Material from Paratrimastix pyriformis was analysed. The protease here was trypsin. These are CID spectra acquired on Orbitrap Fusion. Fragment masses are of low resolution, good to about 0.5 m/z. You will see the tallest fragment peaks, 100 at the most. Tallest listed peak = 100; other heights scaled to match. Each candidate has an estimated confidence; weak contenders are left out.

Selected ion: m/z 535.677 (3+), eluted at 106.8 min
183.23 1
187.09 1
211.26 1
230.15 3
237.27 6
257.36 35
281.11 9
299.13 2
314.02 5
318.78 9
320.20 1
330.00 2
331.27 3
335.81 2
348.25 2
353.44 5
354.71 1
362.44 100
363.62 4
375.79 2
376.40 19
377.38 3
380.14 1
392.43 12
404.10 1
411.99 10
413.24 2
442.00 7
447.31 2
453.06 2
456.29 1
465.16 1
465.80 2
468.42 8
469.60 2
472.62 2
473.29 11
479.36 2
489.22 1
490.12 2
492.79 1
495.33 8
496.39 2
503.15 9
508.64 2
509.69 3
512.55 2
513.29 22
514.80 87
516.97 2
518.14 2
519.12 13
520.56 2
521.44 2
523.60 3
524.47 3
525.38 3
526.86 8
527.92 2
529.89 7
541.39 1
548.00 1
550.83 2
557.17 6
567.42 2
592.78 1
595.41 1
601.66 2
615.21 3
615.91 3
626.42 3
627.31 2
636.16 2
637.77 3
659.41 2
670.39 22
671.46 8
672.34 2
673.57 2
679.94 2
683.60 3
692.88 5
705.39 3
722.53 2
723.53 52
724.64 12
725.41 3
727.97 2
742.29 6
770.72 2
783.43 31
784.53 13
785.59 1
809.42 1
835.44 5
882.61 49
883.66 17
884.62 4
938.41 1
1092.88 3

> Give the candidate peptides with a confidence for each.
[+229.1629]-TPLELVPLHK[+229.1629]
Confidence in the match: 99%

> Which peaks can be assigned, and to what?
{"257.36": "y2++", "331.27": "b1", "362.44": "y4++", "376.40": "y1", "377.38": "y1 13C", "392.43": "b5++", "411.99": "y5++", "442.00": "b6++", "468.42": "y6++", "495.33": "y2-H2O", "496.39": "y2-H2O 13C", "513.29": "y2", "626.42": "y3", "670.39": "b4", "671.46": "b4 13C", "723.53": "y4", "724.64": "y4 13C", "783.43": "b5", "784.53": "b5 13C", "882.61": "b6", "883.66": "b6 13C", "1092.88": "b8"}

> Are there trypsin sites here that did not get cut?
None were missed.

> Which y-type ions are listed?
y1, y2, y3, y4, y5 and y6.

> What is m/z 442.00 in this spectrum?
The annotation at m/z 442.00 is b6++, which stands for the first 6 residues (TPLELV), charge 2+.

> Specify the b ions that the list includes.
b1, b4, b5, b6 and b8.